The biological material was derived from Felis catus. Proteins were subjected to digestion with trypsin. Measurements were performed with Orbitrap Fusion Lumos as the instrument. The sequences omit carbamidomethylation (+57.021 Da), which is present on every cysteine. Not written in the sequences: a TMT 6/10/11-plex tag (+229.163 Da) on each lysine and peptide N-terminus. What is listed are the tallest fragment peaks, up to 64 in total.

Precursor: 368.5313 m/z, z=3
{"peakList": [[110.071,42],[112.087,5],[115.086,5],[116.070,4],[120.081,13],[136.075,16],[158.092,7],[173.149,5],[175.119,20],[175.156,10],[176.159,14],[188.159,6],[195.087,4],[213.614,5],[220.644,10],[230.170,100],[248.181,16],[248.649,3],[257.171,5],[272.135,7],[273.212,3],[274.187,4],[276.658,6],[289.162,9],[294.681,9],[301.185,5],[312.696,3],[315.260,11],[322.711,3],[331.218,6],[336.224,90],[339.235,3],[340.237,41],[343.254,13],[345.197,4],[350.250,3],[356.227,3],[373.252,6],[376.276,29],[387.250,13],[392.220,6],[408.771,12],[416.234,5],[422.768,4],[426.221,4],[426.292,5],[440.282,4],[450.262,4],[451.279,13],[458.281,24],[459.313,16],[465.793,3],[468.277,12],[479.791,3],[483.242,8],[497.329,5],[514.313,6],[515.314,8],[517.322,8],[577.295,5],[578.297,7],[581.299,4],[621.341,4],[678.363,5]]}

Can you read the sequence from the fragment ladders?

The precursor's neutral mass is 1102.572 Da, given m/z 368.5313 and charge 3+.

y fragments, read from the C-terminus, starting with one water and one proton (19.018):
y1 175.119: +156.101 = R
y2 289.162: +114.043 = N
y3 426.221: +137.059 = H
y4 483.242: +57.021 = G
End of the y ladder to MH+: 620.34 = an unassigned stretch

The b-ion series, read from the N-terminus, with a start of 1.007 (one proton):
b1 343.254: +342.247 = L/I with the terminal +229.16
b2 458.281: +115.027 = D
b3 621.341: +163.060 = Y
b4 678.363: +57.022 = G
Remaining mass between the last b ion and MH+ - H2O: 407.21 = an unassigned stretch

Matched to IDYGHNR, 1102.572 Da calc. The steps do not tell L from I, so the letters chosen there are not shown by the ladders.

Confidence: 99%
Fragment matches:
| m/z | ion |
|---|---|
| 110.071 | H immonium |
| 112.087 | R-NH3 immonium |
| 136.075 | Y immonium |
| 158.092 | y1-NH3 |
| 175.119 | y1 |
| 213.614 | y3²⁺ |
| 230.170 | tag ion |
| 272.135 | y2-NH3 |
| 289.162 | y2 |
| 315.260 | a1 |
| 343.254 | b1 |
| 426.221 | y3 |
| 458.281 | b2 |
| 483.242 | y4 |
| 621.341 | b3 |
| 678.363 | b4 |